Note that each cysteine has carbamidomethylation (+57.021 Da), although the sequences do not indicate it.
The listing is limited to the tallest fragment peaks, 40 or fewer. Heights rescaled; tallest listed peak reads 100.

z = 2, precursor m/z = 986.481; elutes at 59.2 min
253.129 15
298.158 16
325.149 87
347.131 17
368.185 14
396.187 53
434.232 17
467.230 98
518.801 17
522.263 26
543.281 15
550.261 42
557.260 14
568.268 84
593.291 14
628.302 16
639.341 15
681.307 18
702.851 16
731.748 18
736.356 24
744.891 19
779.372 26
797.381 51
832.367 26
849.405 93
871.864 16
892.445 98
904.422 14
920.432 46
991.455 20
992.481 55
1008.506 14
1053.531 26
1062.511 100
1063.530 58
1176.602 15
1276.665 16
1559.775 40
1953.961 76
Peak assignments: {"325.149": "b4", "396.187": "b5", "467.230": "b6", "550.261": "b7-18", "568.268": "b7", "593.291": "y6", "702.851": "y14^2+", "779.372": "b9-18", "797.381": "b9", "832.367": "y8-17", "849.405": "y8", "892.445": "b10-18", "920.432": "y9", "1062.511": "y11", "1276.665": "y13", "1559.775": "y16-17"}
Sequences that fit:
1) (pyro)-QAAAAATQTIAAAQQASSSNK (prob. 90%)
PTMs: cyclisation to pyroglutamate on the N-terminus
Calculated mass: 1970.9657 Da
Intensity explained: 62%
Bonds covered: 10 of 20
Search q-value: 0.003
From protein: Talin-1-like isoform X1 (LOC113053988, A0A6P6KU70)
Protein positions: 923-943
Precursor neutral mass: 1970.947 Da
Order taken from the database: Q1-A4, A16-K21

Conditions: The proteins had been digested by trypsin. MS instrument: timsTOF Pro.